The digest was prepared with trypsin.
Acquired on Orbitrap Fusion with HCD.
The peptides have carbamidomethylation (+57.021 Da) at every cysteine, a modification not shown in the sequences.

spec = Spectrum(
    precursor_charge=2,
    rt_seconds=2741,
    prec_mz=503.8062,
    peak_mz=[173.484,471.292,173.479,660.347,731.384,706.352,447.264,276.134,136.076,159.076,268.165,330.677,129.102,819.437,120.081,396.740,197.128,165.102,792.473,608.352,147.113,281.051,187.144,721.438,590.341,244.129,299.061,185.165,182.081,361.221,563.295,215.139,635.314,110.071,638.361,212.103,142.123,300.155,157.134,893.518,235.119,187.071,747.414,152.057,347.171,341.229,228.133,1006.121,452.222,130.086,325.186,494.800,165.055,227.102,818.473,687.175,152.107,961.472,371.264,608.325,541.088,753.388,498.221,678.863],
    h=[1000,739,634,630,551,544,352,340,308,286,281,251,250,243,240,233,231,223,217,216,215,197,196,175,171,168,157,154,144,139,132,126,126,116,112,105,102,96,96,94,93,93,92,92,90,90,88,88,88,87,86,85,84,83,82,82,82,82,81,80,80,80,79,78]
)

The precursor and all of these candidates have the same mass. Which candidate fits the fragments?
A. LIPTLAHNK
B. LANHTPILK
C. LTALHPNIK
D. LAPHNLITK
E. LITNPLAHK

The answer is LTALHPNIK, option C. b and y ions matched: 3 for A, 4 for B, 11 for C, 3 for D and 3 for E.

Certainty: 0.99
Labelled peaks: {"imm(H)": 110.071, "y1-H2O": 129.102, "y1-NH3": 130.086, "y1": 147.113, "a2": 187.144, "b2-H2O": 197.128, "b2": 215.139, "b3-H2O": 268.165, "int. PNI": 325.186, "y6++": 361.221, "y7++": 396.740, "y8++": 447.264, "y4": 471.292, "p-H2O++": 494.800, "y5": 608.352, "y6": 721.438, "b7": 747.414, "y7": 792.473, "y8": 893.518}